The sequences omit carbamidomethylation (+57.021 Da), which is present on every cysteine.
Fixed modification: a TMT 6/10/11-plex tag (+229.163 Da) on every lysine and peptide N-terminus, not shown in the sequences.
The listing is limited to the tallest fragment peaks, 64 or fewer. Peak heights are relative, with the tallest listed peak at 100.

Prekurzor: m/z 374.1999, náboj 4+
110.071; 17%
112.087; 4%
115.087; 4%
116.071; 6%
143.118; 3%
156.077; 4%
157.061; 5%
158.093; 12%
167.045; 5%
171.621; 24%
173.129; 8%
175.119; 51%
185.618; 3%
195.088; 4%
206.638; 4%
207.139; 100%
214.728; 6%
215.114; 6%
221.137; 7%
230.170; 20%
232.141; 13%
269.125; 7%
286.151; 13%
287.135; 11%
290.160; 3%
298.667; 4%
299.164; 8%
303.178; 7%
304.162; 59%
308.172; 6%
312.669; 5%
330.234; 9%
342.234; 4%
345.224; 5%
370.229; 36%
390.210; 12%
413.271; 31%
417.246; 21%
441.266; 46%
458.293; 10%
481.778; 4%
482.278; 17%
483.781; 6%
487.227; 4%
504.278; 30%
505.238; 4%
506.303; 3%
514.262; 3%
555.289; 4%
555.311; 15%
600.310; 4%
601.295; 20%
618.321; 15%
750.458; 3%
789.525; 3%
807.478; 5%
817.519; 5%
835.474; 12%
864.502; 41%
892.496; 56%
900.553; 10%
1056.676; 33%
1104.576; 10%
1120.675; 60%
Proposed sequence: HRPSAGGPDSAGR
P(correct): 99%
Close rivals: none
Mods: only the fixed ones; Error: +0.5 ppm; Intensity explained: 30%; Bonds covered: 7 of 12; Protein match: 1-phosphatidylinositol 4,5-bisphosphate phosphodiesterase beta-3 (PLCB3, Q01970); Taxon: Homo sapiens; Stretches of unproven order: H1-G6
Marked peaks: 175.119 -> y1 +R, 232.141 -> y2 +G, 303.178 -> y3 +A, 390.210 -> y4 +S, 505.238 -> y5 +D, 835.474 -> b6, 892.496 -> b7 +G, 1104.576 -> b9 +PD, 158.093 -> y1-17, 215.114 -> y2-17, 286.151 -> y3-17, 487.227 -> y5-18, 506.303 -> b2-17, 807.478 -> a6, 864.502 -> a7, 110.071 -> imm(H), 112.087 -> imm(R-17), 230.170 -> tag ion

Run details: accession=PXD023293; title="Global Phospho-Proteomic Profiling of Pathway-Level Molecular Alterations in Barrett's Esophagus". Derived from Homo sapiens. Sample details: material: esophageal biopsy; multiplexed: Barrett's esophagus, paired adjacent normal and non-Barrett's control biopsies. Enzymatic digestion was performed using trypsin. MS used: Q Exactive HF-X. Peaks come from MaxQuant's processed lists, in which most multiply charged fragments are given as 1+.